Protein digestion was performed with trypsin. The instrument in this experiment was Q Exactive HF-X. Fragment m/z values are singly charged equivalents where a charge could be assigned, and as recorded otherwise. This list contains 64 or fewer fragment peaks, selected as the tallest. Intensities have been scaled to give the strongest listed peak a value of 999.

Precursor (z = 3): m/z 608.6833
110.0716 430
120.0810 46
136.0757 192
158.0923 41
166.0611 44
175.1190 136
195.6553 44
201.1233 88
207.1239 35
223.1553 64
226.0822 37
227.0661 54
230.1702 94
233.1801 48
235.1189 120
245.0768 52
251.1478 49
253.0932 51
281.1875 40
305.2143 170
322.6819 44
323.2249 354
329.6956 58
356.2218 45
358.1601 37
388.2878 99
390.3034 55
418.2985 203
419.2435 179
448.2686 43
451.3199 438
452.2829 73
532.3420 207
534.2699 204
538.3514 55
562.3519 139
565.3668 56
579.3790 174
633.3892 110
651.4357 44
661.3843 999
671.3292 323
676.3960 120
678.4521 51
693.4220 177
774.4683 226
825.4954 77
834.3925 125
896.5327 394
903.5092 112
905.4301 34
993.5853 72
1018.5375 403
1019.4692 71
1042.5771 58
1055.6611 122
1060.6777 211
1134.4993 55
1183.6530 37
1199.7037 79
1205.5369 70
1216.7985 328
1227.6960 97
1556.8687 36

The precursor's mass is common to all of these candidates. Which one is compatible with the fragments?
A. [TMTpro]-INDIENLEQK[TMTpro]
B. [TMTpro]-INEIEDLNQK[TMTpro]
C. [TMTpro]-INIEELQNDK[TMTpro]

Select B ([TMTpro]-INEIEDLNQK[TMTpro]).

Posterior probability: 99%
Ion assignments:
y1	451.3199
y2	579.3790
y3	693.4220
b1	418.2985
b2	532.3420
b3	661.3843
b4	774.4683
b5	903.5092
b6	1018.5375
y2-17	562.3519
y3-17	676.3960
a1	390.3034
a3	633.3892
IED internal	358.1601
cleaved tag	305.2143